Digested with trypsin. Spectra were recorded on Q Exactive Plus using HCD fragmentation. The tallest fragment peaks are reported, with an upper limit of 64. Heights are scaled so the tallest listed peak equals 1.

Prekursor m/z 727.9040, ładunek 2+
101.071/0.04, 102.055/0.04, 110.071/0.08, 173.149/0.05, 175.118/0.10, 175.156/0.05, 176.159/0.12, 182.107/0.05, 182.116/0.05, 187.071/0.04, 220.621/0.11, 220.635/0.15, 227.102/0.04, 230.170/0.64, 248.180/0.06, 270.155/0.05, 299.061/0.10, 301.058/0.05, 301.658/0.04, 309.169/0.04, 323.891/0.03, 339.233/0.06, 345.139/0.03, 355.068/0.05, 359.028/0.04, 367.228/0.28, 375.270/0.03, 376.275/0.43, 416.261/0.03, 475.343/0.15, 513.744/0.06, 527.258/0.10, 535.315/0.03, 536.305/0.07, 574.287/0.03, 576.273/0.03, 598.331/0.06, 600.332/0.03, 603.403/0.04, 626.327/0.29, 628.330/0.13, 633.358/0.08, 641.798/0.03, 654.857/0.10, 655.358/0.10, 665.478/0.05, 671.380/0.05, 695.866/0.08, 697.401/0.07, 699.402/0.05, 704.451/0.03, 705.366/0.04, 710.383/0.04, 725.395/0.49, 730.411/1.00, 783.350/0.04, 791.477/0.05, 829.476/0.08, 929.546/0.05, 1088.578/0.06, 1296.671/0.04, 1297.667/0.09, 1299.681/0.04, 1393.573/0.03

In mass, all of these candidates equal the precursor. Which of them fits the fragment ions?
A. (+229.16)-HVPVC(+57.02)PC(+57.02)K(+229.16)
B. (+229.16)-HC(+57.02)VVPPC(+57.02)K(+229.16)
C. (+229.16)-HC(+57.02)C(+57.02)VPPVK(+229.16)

B

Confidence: near certain
Identified fragments:
m/z 730.411: y4
m/z 230.170: whole tag
m/z 725.395: b4
m/z 376.275: y1
m/z 626.327: b3
m/z 367.228: b1
m/z 527.258: b2
m/z 110.071: imm H
m/z 633.358: y3
m/z 829.476: y5
m/z 536.305: y2
m/z 697.401: a4
m/z 339.233: a1
m/z 1088.578: y7
m/z 598.331: a3